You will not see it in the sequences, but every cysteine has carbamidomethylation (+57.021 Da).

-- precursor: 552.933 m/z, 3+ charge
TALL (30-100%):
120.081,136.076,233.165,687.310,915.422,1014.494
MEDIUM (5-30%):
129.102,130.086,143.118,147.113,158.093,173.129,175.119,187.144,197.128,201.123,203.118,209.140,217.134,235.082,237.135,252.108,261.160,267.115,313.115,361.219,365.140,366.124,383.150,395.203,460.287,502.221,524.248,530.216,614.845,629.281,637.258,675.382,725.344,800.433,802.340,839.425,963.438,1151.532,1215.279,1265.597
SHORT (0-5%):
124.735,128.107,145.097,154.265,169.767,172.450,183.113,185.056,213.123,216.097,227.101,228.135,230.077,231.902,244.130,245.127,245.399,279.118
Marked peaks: {"120.081": "F immonium", "136.076": "Y immonium", "158.093": "y1-NH3", "175.119": "y1", "209.140": "HV-CO internal", "233.165": "a2", "237.135": "HV internal", "252.108": "NH internal", "261.160": "b2", "279.118": "FM internal", "383.150": "MNH internal", "395.203": "y3", "524.248": "y4", "530.216": "FMNH internal", "687.310": "y5", "725.344": "b6-NH3", "802.340": "y6", "915.422": "y7", "1014.494": "y8", "1151.532": "y9", "1265.597": "y10"}
Likeliest peptide: IFMNHVLDYEGYR
Reliability: high
Next best: n/a
Elemental formula: C76H109N19O21S
Theoretical neutral mass: 1655.7766 Da
Intensity explained: 64%
Cleavages seen: 10 of 12
Measured neutral mass: 1655.777 Da

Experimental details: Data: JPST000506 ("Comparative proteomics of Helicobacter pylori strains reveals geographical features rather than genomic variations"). Recorded for this sample: organism: Helicobacter pylori. Protein digestion was performed with trypsin.